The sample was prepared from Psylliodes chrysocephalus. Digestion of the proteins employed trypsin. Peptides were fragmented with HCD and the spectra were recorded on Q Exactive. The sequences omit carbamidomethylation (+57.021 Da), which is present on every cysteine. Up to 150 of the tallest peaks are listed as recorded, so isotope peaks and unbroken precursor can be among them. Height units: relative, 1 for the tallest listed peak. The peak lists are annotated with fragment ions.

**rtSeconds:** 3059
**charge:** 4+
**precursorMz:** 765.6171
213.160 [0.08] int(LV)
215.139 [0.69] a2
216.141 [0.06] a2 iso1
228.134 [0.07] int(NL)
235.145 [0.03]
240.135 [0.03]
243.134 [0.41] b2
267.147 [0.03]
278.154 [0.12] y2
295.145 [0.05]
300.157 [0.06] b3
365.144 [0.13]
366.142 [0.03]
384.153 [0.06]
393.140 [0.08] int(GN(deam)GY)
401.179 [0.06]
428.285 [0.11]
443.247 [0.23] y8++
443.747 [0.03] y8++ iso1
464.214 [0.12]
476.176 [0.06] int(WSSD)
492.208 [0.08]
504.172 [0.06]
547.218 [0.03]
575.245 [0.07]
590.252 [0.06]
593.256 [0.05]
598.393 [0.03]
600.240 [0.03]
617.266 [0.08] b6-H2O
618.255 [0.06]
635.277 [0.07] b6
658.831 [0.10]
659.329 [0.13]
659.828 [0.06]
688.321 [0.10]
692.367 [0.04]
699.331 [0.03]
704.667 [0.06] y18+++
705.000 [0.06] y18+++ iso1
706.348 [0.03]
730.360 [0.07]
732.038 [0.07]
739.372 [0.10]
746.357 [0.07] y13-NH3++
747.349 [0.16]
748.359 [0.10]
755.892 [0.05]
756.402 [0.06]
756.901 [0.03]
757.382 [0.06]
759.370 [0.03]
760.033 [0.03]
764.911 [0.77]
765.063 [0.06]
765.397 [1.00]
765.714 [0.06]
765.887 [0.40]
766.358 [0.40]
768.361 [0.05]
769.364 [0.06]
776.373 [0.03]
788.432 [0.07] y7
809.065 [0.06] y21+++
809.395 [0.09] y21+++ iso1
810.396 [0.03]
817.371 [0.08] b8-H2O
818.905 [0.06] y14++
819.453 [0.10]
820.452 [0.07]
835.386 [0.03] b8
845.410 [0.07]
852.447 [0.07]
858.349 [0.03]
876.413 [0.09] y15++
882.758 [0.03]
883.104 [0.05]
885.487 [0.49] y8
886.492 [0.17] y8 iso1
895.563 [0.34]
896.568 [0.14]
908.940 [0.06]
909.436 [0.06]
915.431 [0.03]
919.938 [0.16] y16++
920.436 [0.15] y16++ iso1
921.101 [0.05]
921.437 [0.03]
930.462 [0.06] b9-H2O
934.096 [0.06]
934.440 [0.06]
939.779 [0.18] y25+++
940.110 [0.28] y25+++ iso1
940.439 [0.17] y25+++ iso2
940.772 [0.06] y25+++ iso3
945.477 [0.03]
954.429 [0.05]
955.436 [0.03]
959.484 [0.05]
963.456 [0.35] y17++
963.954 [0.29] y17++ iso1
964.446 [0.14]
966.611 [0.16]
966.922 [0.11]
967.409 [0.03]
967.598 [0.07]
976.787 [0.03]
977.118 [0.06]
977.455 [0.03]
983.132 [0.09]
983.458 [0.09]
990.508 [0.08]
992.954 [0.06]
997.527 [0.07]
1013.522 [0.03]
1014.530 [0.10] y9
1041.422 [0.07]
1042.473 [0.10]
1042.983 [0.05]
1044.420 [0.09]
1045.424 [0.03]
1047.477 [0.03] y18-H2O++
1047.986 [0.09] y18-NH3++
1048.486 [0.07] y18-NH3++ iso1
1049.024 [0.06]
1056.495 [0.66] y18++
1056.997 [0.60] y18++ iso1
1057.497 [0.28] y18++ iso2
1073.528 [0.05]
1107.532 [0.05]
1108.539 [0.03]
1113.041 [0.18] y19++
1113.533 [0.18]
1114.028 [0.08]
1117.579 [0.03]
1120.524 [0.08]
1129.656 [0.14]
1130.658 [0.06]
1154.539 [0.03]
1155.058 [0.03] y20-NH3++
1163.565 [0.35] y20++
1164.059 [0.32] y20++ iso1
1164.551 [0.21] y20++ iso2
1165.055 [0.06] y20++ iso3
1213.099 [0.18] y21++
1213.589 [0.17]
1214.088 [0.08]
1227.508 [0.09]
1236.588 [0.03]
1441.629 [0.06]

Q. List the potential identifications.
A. LEGN(deam)GYVTIWSSDQNKDHEPPSNLVMK
Est. probability: 95%

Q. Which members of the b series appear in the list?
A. b2, b3, b6 and b8.

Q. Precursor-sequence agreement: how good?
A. Referenced to the computed m/z of 765.6158, the error is +1.7 ppm.